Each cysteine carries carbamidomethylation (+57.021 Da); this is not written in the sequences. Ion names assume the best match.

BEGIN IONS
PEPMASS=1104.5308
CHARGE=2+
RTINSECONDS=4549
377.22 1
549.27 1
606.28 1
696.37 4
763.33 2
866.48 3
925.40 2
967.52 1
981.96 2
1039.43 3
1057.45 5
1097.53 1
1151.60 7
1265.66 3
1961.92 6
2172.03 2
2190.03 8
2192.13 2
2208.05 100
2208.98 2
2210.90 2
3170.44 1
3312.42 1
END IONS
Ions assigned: y3 = 377.22; b6 = 606.28; y6 = 696.37; b8-NH3 = 763.33; y8 = 866.48; b9-H2O = 925.40; y9 = 967.52; b10-H2O = 1039.43; b10 = 1057.45; y11 = 1151.60; y12 = 1265.66; y19 = 1961.92; p = 2208.05
Potential peptides:
* VFSNTGSSYNPSTGIFTAMVK (fairly high, 90%)
Modifications: none
Theoretical neutral mass: 2207.0569 Da
Precursor mass error: -4.4 ppm
Share of listed intensity explained: 86%
Cleavages seen: 8 of 20
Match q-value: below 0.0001
Protein: Complement C1q-like protein 2 (LOC116059341, A0A8C9Y9I0)
Protein positions: 97-117
Neutral mass: 2207.047 Da
Order taken from the database: V1-F2, S3-G6, S7-Y9, P11-S12, G14-I15, F16-A18, M19-K21

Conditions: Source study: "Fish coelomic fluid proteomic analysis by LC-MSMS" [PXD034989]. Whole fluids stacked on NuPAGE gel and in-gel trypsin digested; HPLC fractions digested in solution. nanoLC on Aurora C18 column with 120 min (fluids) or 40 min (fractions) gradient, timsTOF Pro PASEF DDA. Protein cleavage by trypsin. Data were collected on timsTOF Pro.